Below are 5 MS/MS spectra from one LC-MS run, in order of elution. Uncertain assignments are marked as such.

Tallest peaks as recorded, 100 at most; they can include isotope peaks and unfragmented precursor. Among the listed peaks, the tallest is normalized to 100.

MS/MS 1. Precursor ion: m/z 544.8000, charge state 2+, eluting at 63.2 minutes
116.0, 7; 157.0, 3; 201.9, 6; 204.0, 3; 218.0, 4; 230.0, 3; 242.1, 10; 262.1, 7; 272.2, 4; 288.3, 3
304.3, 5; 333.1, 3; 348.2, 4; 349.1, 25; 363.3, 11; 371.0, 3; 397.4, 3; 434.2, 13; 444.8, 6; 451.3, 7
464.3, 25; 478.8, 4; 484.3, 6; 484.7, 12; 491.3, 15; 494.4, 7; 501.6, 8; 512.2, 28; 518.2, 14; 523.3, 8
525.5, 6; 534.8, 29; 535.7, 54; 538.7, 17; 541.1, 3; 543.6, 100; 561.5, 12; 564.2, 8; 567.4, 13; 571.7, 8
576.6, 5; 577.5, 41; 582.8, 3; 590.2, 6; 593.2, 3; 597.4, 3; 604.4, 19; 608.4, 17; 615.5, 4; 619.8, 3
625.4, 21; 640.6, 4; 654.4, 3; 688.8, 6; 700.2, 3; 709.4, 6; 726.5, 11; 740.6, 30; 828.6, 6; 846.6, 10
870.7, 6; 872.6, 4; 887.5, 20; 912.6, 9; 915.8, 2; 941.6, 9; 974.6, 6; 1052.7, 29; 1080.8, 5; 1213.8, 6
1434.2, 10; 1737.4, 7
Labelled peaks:
218.0: y2
333.1: y3
434.2: y4
491.3: y5
604.4: y6
846.6: y8
974.6: y9
242.1: b2
371.0: b3
484.3: b4
597.4: b5
654.4: b6
870.7: b8
941.6: b9
828.6: y8-H2O
478.8: y9-H2O^2
535.7: precursor-H2O^2
Assignment: LQEILGTDAK via the M+1 peak
How sure: firm, 99%
Close rivals: none found

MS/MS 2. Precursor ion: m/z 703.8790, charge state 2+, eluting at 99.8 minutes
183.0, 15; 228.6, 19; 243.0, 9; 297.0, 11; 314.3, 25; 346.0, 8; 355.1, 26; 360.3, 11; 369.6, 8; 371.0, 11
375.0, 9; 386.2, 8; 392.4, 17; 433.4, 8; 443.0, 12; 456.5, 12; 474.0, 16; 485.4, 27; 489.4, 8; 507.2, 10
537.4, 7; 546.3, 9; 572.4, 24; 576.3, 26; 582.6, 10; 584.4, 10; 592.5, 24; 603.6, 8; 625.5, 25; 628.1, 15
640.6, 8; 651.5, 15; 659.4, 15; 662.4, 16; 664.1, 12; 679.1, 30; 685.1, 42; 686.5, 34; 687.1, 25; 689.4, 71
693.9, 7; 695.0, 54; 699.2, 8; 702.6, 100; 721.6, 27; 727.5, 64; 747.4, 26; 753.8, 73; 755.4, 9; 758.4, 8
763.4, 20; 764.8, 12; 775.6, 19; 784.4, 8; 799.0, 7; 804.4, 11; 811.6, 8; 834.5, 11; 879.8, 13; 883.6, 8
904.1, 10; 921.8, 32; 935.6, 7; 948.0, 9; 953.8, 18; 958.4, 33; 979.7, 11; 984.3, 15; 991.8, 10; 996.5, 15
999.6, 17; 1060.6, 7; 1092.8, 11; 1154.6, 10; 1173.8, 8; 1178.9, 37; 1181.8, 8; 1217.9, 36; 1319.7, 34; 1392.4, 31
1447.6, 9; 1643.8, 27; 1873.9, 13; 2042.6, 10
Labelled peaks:
392.4: y4
592.5: y6
721.6: y7
834.5: y8
921.8: y9
1178.9: y12
386.2: b4
485.4: b5
572.4: b6
883.6: b9-H2O
996.5: b10-H2O
1154.6: b12-H2O
Assignment: NLSAVSIESLSASK via the M+1 peak
How sure: firm, 99%
Close rivals: none found

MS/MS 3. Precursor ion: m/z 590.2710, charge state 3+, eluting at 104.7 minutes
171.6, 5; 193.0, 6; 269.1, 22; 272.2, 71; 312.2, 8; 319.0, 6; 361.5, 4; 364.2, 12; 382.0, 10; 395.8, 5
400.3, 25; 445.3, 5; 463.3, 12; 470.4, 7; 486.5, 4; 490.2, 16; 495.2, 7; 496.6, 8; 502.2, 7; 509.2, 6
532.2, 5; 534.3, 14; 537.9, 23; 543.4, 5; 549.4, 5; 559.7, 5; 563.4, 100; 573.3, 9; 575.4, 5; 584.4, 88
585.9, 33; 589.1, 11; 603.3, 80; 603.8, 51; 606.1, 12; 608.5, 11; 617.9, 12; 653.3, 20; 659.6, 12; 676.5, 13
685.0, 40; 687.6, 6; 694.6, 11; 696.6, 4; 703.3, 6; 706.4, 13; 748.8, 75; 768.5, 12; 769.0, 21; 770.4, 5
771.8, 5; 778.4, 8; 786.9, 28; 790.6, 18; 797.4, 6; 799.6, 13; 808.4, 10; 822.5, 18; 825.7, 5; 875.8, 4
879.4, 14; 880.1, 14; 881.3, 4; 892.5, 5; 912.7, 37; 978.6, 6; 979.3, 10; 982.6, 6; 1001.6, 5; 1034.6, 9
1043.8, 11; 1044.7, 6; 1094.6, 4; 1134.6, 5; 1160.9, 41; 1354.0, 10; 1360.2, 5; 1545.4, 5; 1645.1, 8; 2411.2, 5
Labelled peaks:
272.2: y2
400.3: y3
563.4: y4
676.5: y5
790.6: y6
509.2: y9^2
617.9: y11^2
653.3: y12^2
768.5: y14^2
364.2: b3
463.3: b4
534.3: b5
808.4: b8
879.4: b9
978.6: b10
490.2: b10^2
603.3: b12^2
685.0: b13^2
748.8: b14^2
797.4: b15^2
537.9: y10^2 or b11-H2O^2
584.4: precursor-H2O^3
Assignment: TMMVAC(+57.02)GGAVNIYQPR via the M+1 peak
How sure: good, 90%
Close rivals: none found

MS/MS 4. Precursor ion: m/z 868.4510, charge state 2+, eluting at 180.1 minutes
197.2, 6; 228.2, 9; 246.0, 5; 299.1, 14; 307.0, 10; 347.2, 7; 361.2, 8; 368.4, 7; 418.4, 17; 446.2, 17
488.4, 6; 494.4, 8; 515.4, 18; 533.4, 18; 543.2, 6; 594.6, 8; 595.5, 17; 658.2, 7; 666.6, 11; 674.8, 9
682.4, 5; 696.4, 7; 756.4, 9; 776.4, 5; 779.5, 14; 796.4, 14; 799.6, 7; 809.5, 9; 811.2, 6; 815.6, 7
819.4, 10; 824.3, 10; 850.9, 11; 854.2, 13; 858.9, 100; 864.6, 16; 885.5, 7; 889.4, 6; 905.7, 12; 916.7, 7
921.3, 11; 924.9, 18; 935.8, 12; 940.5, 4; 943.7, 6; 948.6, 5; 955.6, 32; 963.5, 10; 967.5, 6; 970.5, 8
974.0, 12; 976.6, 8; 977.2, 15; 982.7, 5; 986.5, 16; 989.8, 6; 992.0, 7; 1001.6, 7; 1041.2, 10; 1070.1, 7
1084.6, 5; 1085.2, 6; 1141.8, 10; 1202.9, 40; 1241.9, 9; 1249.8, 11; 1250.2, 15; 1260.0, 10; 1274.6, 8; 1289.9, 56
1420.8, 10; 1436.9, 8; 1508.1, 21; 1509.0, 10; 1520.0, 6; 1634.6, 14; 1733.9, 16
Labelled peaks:
494.4: y4
595.5: y5
666.6: y6
779.5: y7
1202.9: y10
1289.9: y11
1436.9: y12
1508.1: y13
228.2: b2
299.1: b3
446.2: b4
533.4: b5
1241.9: b11
809.5: y14-H2O^2
515.4: b5-H2O
776.4: b7-NH3
418.4: a4
858.9: precursor-H2O^2
1509.0: y13 isotope
Assignment: VQAFSPYYLATSFLK via the M+1 peak
How sure: firm, 99%
Close rivals: none found

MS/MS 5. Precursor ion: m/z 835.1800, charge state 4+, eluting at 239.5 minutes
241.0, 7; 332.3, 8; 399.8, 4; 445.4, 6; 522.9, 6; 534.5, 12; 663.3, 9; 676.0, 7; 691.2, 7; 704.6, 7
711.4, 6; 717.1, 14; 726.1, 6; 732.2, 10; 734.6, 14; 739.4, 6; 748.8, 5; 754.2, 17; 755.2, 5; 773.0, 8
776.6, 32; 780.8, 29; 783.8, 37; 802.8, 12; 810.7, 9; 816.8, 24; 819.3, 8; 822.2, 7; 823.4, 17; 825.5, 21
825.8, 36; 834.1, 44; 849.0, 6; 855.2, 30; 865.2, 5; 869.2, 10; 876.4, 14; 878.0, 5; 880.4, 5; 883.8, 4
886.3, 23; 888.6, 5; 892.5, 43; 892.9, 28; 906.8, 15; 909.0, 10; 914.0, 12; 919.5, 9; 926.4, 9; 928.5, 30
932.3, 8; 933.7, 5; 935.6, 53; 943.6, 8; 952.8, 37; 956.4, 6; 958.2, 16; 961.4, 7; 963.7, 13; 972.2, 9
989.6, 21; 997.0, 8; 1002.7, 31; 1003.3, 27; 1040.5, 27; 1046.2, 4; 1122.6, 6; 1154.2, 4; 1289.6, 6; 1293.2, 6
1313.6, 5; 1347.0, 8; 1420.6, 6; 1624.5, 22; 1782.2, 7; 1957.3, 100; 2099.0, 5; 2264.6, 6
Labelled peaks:
928.5: y8
1122.6: y10
783.8: y22^3
816.8: y23^3
892.5: y25^3
935.6: y26^3
1002.7: y28^3
1040.5: y29^3
332.3: b3
534.5: b5
663.3: b6
776.6: b7
989.6: b9
1313.6: b25^2
919.5: b26^3
810.7: y23-H2O^3
886.3: y25-H2O^3
1624.5: y30-H2O^2
717.1: y20^3 or b13^2
952.8: b27^3 or y18^2
Assignment: AFIAMELNVSIENTHAFVLGGHGDTMVPLPR via the M+1 peak
How sure: tentative, 55%
Close rivals: AFIAMELNVSIEN(+0.98)THAFVLGGHGDTMVPLPR (speculative, 25%)

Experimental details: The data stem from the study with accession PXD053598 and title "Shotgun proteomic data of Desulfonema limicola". Sampled organism(s): Desulfonema limicola str. Jadebusen. Cell pellets lysed in urea/thiourea buffer, reduced, alkylated, trypsin in-solution digest; 1 µg peptides on nanoRSLC trap plus 25 cm C18 column, 240-min gradient, captive spray ESI positive, amaZon speed ETD ion trap, top-20 MS/MS. Proteolysis: trypsin. Analysis was carried out on Bruker Daltonics amaZon series. Fragments were measured at unit resolution, so match them within 0.5 m/z.